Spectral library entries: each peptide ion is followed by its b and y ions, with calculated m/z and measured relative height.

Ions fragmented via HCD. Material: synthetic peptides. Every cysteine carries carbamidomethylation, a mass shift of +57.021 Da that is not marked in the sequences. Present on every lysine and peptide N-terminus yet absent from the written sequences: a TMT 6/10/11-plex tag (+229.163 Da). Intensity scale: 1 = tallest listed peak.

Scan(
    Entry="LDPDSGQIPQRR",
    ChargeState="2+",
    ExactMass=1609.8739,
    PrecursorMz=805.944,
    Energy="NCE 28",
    ms2=[(175.119, 0.290, "y1"), (343.254, 0.040, "b1"), (458.281, 0.920, "b2"), (459.279, 0.180, "y3"), (471.267, 0.150, "y8(2+)"), (556.331, 0.030, "y4"), (577.307, 1.000, "y10(2+)"), (634.821, 0.020, "y11(2+)"), (670.361, 0.260, "b4"), (718.888, 0.060, "b11(2+)"), (941.528, 0.150, "y8"), (1055.557, 0.020, "b8"), (1056.554, 0.020, "y9"), (1153.607, 0.230, "y10"), (1436.770, 0.050, "b11")]
)

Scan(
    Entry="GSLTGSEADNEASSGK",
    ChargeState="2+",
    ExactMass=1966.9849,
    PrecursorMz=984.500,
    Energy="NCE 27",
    ms2=[(287.192, 0.157, "b1"), (374.224, 0.214, "b2"), (376.276, 0.257, "y1"), (433.297, 0.371, "y2"), (487.308, 0.529, "b3"), (520.329, 0.386, "y3"), (588.355, 0.514, "b4"), (607.361, 0.443, "y4"), (645.377, 0.157, "b5"), (678.398, 0.514, "y5"), (732.409, 0.143, "b6"), (741.349, 0.014, "y13(2+)"), (797.892, 0.029, "y14(2+)"), (807.441, 0.100, "y6"), (861.452, 0.343, "b7"), (921.484, 1.000, "y7"), (932.489, 0.157, "b8"), (1036.511, 0.143, "y8"), (1047.516, 0.771, "b9"), (1107.548, 0.214, "y9"), (1161.558, 0.043, "b10"), (1290.601, 0.114, "b11"), (1323.623, 0.043, "y11"), (1361.638, 0.071, "b12"), (1380.644, 0.100, "y12"), (1448.670, 0.029, "b13"), (1481.692, 0.071, "y13")]
)

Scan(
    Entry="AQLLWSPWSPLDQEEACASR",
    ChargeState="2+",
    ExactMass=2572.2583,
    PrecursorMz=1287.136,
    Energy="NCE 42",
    ms2=[(175.119, 0.090, "y1"), (262.151, 0.030, "y2"), (301.207, 0.410, "b1"), (333.188, 0.040, "y3"), (429.266, 1.000, "b2"), (493.219, 0.040, "y4"), (542.350, 0.700, "b3"), (564.256, 0.140, "y5"), (655.434, 0.440, "b4"), (693.298, 0.080, "y6"), (822.341, 0.020, "y7"), (841.513, 0.080, "b5"), (928.545, 0.060, "b6"), (950.400, 0.190, "y8"), (1065.427, 0.020, "y9"), (1275.563, 0.040, "y11"), (1362.595, 0.010, "y12"), (1645.728, 0.020, "y14")]
)

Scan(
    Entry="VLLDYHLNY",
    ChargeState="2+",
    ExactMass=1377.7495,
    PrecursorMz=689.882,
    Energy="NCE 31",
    ms2=[(296.124, 0.030, "y2"), (329.239, 0.050, "b1"), (409.208, 0.020, "y3"), (442.323, 0.050, "b2"), (485.782, 0.750, "b6(2+)"), (542.324, 0.200, "b7(2+)"), (546.267, 0.050, "y4"), (555.407, 0.040, "b3"), (599.345, 0.240, "b8(2+)"), (670.434, 0.770, "b4"), (709.330, 0.060, "y5"), (833.497, 1.000, "b5"), (970.556, 0.130, "b6"), (1050.526, 0.010, "y8"), (1083.640, 0.020, "b7")]
)

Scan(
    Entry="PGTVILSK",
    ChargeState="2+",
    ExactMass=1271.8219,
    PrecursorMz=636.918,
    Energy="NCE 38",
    ms2=[(376.276, 0.520, "y1"), (384.244, 0.340, "b2"), (445.300, 0.040, "y6(2+)"), (463.308, 0.960, "y2"), (485.292, 0.800, "b3"), (576.392, 0.960, "y3"), (584.361, 1.000, "b4"), (689.476, 0.860, "y4"), (697.445, 0.860, "b5"), (788.544, 0.310, "y5"), (810.529, 0.450, "b6"), (889.592, 0.140, "y6"), (897.561, 0.200, "b7"), (946.613, 0.180, "y7")]
)

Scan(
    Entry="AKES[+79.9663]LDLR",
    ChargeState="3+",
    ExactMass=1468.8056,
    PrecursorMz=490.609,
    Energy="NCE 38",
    ms2=[(175.119, 0.140, "y1"), (288.203, 1.000, "y2"), (301.207, 0.020, "b1"), (329.736, 0.020, "b2(2+)"), (394.258, 0.050, "b3(2+)"), (516.314, 0.020, "y4"), (591.812, 0.060, "b6(2+)")]
)

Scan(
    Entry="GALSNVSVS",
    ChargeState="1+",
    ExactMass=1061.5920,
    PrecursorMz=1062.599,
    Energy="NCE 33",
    ms2=[(287.192, 0.110, "b1"), (358.229, 0.370, "b2"), (471.313, 0.450, "b3"), (558.345, 0.380, "b4"), (672.388, 1.000, "b5"), (771.456, 0.690, "b6"), (858.488, 0.830, "b7"), (957.557, 0.300, "b8")]
)

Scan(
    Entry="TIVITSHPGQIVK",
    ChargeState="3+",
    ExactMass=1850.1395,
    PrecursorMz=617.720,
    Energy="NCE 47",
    ms2=[(331.218, 0.430, "b1"), (376.276, 0.600, "y1"), (444.302, 0.780, "b2"), (475.344, 0.520, "y2"), (543.370, 1.000, "b3"), (588.428, 0.190, "y3"), (656.454, 0.400, "b4"), (716.487, 0.040, "y4"), (757.502, 0.220, "b5"), (773.508, 0.140, "y5"), (844.534, 0.080, "b6"), (870.561, 0.110, "y6")]
)

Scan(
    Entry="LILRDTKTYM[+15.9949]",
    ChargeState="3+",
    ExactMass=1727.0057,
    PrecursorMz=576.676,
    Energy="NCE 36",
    ms2=[(166.053, 0.650, "y1"), (329.117, 0.317, "y2"), (343.254, 0.633, "b1"), (363.265, 0.417, "b4(2+)"), (420.779, 1.000, "b5(2+)"), (430.164, 0.050, "y3"), (456.338, 0.816, "b2"), (471.303, 0.083, "b6(2+)"), (569.422, 0.383, "b3"), (700.456, 0.033, "b8(2+)"), (781.987, 0.050, "b9(2+)"), (840.550, 0.033, "b5"), (888.470, 0.050, "y5"), (941.598, 0.033, "b6")]
)

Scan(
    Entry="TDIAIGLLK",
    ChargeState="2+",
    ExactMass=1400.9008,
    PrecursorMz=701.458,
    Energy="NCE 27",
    ms2=[(331.218, 0.140, "b1"), (376.276, 0.860, "y1"), (446.245, 1.000, "b2"), (489.360, 0.330, "y2"), (559.329, 0.380, "b3"), (602.444, 0.200, "y3"), (630.366, 0.480, "b4"), (659.465, 0.540, "y4"), (743.450, 0.500, "b5"), (772.549, 0.230, "y5"), (800.472, 0.190, "b6"), (843.586, 0.310, "y6"), (913.556, 0.260, "b7"), (956.671, 0.450, "y7"), (1026.640, 0.300, "b8")]
)

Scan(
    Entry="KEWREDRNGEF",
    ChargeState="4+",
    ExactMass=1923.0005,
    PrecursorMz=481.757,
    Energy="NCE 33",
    ms2=[(166.086, 0.420, "y1"), (294.218, 0.080, "b1(2+)"), (353.555, 0.130, "b4(3+)"), (358.739, 1.000, "b2(2+)"), (396.569, 0.080, "b5(3+)"), (434.912, 0.390, "b6(3+)"), (451.779, 0.040, "b3(2+)"), (486.945, 0.070, "b7(3+)"), (543.967, 0.030, "b9(3+)"), (586.981, 0.080, "b10(3+)"), (604.776, 0.680, "y9(2+)"), (622.294, 0.130, "y5"), (669.297, 0.030, "y10(2+)"), (737.321, 0.050, "y6"), (866.364, 0.040, "y7")]
)

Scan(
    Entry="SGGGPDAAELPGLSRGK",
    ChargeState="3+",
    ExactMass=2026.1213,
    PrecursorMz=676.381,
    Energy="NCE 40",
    ms2=[(295.203, 0.020, "y3(2+)"), (317.202, 0.170, "b1"), (338.719, 0.020, "y4(2+)"), (374.224, 0.090, "b2"), (376.276, 0.070, "y1"), (395.261, 0.010, "y5(2+)"), (423.772, 0.010, "y6(2+)"), (431.245, 0.160, "b3"), (433.297, 0.270, "y2"), (472.298, 0.380, "y7(2+)"), (488.267, 0.360, "b4"), (528.840, 0.500, "y8(2+)"), (585.319, 0.010, "b5"), (589.398, 0.010, "y3"), (593.361, 0.050, "y9(2+)"), (628.880, 0.060, "y10(2+)"), (664.398, 0.450, "y11(2+)"), (700.346, 1.000, "b6"), (721.912, 0.020, "y12(2+)"), (770.438, 0.130, "y13(2+)"), (771.383, 0.410, "b7"), (797.923, 0.040, "b15(2+)"), (798.949, 0.070, "y14(2+)"), (826.434, 0.020, "b16(2+)"), (827.460, 0.060, "y15(2+)"), (842.421, 0.390, "b8"), (846.536, 0.100, "y6"), (855.970, 0.110, "y16(2+)"), (943.589, 0.780, "y7"), (971.463, 0.690, "b9"), (1084.547, 0.170, "b10"), (1185.715, 0.120, "y9"), (1256.752, 0.110, "y10"), (1327.790, 0.060, "y11"), (1351.706, 0.010, "b13"), (1442.816, 0.030, "y12"), (1539.869, 0.020, "y13")]
)

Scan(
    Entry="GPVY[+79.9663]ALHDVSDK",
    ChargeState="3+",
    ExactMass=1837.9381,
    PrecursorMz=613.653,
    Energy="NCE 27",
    ms2=[(287.192, 0.030, "b1"), (376.276, 0.240, "y1"), (465.248, 0.580, "y6(2+)"), (491.303, 0.120, "y2"), (521.790, 0.030, "y7(2+)"), (524.265, 0.590, "b7(2+)"), (578.335, 0.580, "y3"), (581.778, 1.000, "b8(2+)"), (631.313, 0.710, "b9(2+)"), (674.829, 0.090, "b10(2+)"), (677.403, 0.340, "y4"), (726.343, 0.030, "b4"), (732.342, 0.130, "b11(2+)"), (776.884, 0.020, "y11(2+)"), (792.430, 0.430, "y5"), (797.380, 0.080, "b5"), (910.464, 0.270, "b6"), (929.489, 0.040, "y6")]
)